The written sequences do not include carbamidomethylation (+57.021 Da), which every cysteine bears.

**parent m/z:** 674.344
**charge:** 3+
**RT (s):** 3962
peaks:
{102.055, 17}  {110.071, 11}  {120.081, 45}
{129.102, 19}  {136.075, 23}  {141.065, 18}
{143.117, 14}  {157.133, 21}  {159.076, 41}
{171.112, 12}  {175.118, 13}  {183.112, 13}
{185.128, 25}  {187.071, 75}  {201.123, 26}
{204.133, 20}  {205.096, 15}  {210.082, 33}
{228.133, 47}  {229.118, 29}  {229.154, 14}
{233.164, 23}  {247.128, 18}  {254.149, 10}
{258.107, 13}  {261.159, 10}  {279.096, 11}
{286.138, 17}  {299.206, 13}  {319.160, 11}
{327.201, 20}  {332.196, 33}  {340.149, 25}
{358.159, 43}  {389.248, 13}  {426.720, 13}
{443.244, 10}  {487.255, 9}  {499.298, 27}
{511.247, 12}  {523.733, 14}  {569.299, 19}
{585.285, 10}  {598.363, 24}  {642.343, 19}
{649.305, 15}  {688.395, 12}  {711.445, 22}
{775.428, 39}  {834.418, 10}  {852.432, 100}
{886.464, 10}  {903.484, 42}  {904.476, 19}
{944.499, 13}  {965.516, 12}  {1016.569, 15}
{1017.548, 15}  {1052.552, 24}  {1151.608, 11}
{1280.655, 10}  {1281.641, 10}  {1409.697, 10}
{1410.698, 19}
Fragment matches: 204.133 [y2], 319.160 [y3], 569.299 [y5], 852.432 [y7], 426.720 [y7^2+], 965.516 [y8], 1052.552 [y9], 1151.608 [y10], 1280.655 [y11], 1409.697 [y12], 187.071 [b2], 286.138 [b3], 129.102 [y1-H2O], 834.418 [y7-H2O], 159.076 [a2], 228.133 [internal VGA], 327.201 [internal VGAV], 340.149 [internal VEE-H2O], 358.159 [internal VEE], 649.305 [internal PWHLD], 102.055 [imm. E], 110.071 [imm. H]
Suggested sequence: GEVGAVVEEVSIPWHLDGK (90%)
Elemental formula: C91H141N23O29; Calculated monoisotopic mass: 2020.0266 Da; Bonds covered: 11 of 18; Precursor neutral mass: 2020.010 Da; Order not fixed by the main ion series: G1-E2, G4-V7, P13-W14, H15-L16, G18-K19

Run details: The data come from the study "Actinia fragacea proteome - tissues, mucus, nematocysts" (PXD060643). Material from Actinia fragacea was analysed. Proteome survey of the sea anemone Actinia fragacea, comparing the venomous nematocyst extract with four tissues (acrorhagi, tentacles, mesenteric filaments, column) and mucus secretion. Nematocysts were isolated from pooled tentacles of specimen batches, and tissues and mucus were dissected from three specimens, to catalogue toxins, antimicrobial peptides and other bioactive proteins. Conditions of this sample: extract: SDT buffer protein extract, trypsin digest. Digest: trypsin. Which instrument? Q Exactive HF.